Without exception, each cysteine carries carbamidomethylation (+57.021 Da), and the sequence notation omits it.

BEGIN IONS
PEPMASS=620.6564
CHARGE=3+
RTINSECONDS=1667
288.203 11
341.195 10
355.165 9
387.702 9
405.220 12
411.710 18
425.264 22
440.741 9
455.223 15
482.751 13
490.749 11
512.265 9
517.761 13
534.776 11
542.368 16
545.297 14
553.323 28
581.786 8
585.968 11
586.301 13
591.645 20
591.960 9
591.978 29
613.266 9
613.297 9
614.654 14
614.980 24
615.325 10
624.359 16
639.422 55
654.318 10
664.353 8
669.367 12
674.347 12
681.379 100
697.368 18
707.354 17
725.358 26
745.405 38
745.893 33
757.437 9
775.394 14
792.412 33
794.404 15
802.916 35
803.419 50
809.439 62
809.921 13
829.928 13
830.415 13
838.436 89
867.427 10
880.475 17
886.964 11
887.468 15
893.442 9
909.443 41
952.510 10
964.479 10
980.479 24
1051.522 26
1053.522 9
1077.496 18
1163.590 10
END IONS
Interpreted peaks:
mz,ion
288.203,y2
341.195,y6²⁺
355.165,internal-PDAA
405.220,y7²⁺
425.264,y3
440.741,y8²⁺
455.223,b9²⁺
490.749,b10²⁺
553.323,y4
581.786,b12-NH3²⁺
591.645,y17³⁺
591.978,y17³⁺ isotope
614.654,prec-H2O³⁺
614.980,prec-NH3³⁺
624.359,y5
654.318,b14²⁺
664.353,y6-NH3
669.367,a7
681.379,y6
697.368,b7
745.405,y14²⁺
792.412,y7-NH3
802.916,y15²⁺
803.419,y15²⁺ isotope
809.439,y7
829.928,y16-NH3²⁺
838.436,y16²⁺
880.475,y8
886.964,y17²⁺
887.468,y17²⁺ isotope
909.443,b9
980.479,b10
1051.522,b11
1163.590,y11
Sequence: SPADGRLPDAAQGAQHIR
How sure: 99%
Other contenders: none
PTMs: none; Molecular formula: C77H126N28O26; Monoisotopic mass: 1858.9398 Da; Precursor neutral mass: 1858.947 Da; Stretches of unproven order: G5-L7, P8-D9, I17-R18

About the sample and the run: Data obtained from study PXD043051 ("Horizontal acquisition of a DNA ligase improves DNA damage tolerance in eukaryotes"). Taxon: Adineta vaga. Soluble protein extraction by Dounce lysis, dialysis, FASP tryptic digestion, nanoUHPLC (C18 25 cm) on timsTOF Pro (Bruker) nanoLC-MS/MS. Experimental condition: material: whole animal soluble protein extract. The proteins underwent trypsin digestion. Acquired on timsTOF Pro.